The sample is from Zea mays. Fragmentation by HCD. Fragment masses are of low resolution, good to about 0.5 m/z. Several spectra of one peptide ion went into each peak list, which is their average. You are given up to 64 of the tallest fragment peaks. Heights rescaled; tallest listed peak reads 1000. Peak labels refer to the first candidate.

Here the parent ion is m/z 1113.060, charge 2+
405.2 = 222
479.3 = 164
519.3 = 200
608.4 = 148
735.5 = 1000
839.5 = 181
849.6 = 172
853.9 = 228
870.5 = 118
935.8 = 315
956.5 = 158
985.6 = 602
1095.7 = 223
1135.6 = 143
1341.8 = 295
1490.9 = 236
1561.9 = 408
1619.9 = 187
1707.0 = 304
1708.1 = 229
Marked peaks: y3-18 (405.2), b4 (519.3), y7 (735.5), y15^2 (853.9), y16^2 (935.8), y9 (985.6), y12 (1341.8), b12 (1490.9), b13 (1561.9), y14 (1619.9), y15 (1707.0), y15 iso1 (1708.1)
Top hit: LEIYSDYVQEHLAPSGYLK (confidence 0.90)
Calculated mass: 2224.1052 Da
Matched intensity: 76%
Order not shown by the fragments: L1-I3, D6-Y7, V8-E10, H11-L12, P14-K19